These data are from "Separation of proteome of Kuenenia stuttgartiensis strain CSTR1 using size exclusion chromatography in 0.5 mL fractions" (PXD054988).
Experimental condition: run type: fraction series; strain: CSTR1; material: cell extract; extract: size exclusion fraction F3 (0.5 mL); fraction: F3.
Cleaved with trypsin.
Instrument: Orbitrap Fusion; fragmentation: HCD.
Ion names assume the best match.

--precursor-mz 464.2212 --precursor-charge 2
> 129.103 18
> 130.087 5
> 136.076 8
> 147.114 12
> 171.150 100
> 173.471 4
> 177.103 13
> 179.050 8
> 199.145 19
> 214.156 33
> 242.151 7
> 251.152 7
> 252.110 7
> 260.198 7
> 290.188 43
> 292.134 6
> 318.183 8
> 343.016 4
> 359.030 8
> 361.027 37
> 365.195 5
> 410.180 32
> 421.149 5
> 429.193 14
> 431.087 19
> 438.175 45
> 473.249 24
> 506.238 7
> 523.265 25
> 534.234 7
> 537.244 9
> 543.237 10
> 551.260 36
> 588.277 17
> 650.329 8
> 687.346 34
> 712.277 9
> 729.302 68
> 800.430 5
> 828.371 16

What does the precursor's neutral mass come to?
926.428 Da [(m/z − 1.00728) × 2].

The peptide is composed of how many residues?
The peptide has 8 residues.

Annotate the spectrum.
- y1, 179.050
- y2, 292.134
- y3, 429.193
- y4, 543.237
- y6, 729.302
- y7, 828.371
- b2, 199.145
- y6-NH3, 712.277
- a2, 171.150
- internal-NHI, 365.195
- internal-GENH, 438.175

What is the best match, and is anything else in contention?
VVGENHIC(cam) (confidence 0.99)

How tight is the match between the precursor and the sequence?
Theoretical m/z 464.2213; mass error -0.2 ppm.

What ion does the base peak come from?
What appears at m/z 171.150 is a2, namely the first 2 residues (VV), charge 1+, minus CO.

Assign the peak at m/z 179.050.
m/z 179.050, ion y1, the last residue (C), charge 1+.

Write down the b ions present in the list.
b2.